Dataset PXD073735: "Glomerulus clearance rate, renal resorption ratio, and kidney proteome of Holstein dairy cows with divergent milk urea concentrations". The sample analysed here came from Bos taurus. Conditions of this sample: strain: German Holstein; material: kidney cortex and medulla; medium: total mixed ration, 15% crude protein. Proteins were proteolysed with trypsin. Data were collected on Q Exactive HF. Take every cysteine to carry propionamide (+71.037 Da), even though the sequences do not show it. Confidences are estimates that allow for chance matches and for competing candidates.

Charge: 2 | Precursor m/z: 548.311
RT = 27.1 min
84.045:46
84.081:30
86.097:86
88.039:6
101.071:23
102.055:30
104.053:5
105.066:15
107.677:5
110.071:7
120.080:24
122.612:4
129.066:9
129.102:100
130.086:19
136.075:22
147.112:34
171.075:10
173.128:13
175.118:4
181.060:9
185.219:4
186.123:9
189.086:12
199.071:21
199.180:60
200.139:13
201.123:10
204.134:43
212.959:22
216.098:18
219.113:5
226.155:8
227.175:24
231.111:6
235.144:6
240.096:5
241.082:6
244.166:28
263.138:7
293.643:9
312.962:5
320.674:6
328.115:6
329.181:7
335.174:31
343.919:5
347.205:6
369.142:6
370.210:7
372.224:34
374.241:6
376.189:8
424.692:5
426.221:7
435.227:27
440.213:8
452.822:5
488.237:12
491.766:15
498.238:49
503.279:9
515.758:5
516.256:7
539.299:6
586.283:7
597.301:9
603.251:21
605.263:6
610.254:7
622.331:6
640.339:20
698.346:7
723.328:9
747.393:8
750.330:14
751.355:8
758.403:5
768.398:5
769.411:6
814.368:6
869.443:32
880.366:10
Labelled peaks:
y1 +K 147.112
y3 +NI 374.241
y4 +E 503.279
y5 +H 640.339
y5++ 320.674
y6 +Q 768.398
y7 +T 869.443
y7++ 435.227
y8++ +L 491.766
b2 +LL 227.175
y1-H2O 129.102
y1-NH3 130.086
y5-H2O 622.331
y6-NH3++ 376.189
y7-H2O++ 426.221
a2 199.180
precursor-H2O++ 539.299
E-H2O immonium 84.045
K-NH3 immonium 84.081
L/I immonium 86.097
Q immonium 101.071
E immonium 102.055
H immonium 110.071
Match: LLTQHENIK (confidence 0.99)
Mods: none
Calculated mass: 1094.6084 Da
Explained intensity: 47%
Cleavages seen: 7 of 8
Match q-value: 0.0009
Species: Bos taurus
Measured neutral mass: 1094.607 Da
Order not shown by the fragments: N7-I8
Likely also present: AKEEQQDDTVYMGK [z=3] - b2 200.139, y2 204.134, b3 329.181, y3 335.174, y4 498.238, b5 586.283, y5 597.301